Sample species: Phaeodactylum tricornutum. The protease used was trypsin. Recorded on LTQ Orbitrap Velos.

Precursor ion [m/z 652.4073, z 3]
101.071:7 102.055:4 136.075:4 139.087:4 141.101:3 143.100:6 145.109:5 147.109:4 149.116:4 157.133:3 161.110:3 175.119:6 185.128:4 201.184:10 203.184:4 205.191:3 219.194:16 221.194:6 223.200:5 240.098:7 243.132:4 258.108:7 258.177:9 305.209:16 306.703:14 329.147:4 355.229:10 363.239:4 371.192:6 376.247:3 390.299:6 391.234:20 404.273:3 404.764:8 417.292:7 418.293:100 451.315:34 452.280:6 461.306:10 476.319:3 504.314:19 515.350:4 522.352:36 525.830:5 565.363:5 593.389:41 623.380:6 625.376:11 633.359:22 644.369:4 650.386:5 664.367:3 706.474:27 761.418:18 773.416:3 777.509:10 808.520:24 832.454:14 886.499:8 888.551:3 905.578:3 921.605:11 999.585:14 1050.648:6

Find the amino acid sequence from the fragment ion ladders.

Precursor record: m/z 652.4073 | charge 3+ | neutral mass 1954.200 Da.

The y series is read from the C-terminus and starts from water plus a proton (19.018):
y1 451.315: +432.297 = K(+304.21)
y2 522.352: +71.037 = A
y3 593.389: +71.037 = A
y4 706.474: +113.085 = L/I
y5 777.509: +71.035 = A
y6 905.578: +128.069 = Q
Delta (MH+ - last y): 1049.63 = a gap, not read here

b ions in order from the N-terminus, measured from a proton (1.007):
b1 418.293: +417.286 = L/I with the terminal +304.21
b2 515.350: +97.057 = P
b(n) 808.520: +293.170 = tentatively H + R, order unknown
b(n) 921.605: +113.085 = L/I
b(n) 1050.648: +129.043 = E

These singly charged ions give only part of the sequence: [iTRAQ8plex]-LP<gap 293.170>LEQALAAK[iTRAQ8plex]. Mass does not tell L from I, so L stands for either.

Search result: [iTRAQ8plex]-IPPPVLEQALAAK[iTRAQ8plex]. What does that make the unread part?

Gap 293.170 -> PPV (293.174)
The whole peptide comes to 1954.208 Da, against 1954.200 measured.

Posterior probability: 99%
Explained peaks: 101.07: Imm-Q, 102.06: Imm-E, 157.13: int. AL-28, 185.13: int. AL, 240.10: int. EQ-18, 243.13: int. LE, 258.11: int. EQ, 305.21: intact tag, 329.15: int. EQA, 371.19: int. LEQ, 390.30: a1, 391.23: int. PPPV, 418.29: b1, 451.32: y1, 504.31: int. PPPVL, 515.35: b2, 522.35: y2, 593.39: y3, 633.36: int. PPPVLE, 664.37: int. PPVLEQ, 706.47: y4, 777.51: y5, 808.52: b5, 888.55: y6-17, 905.58: y6, 921.61: b6, 1050.65: b7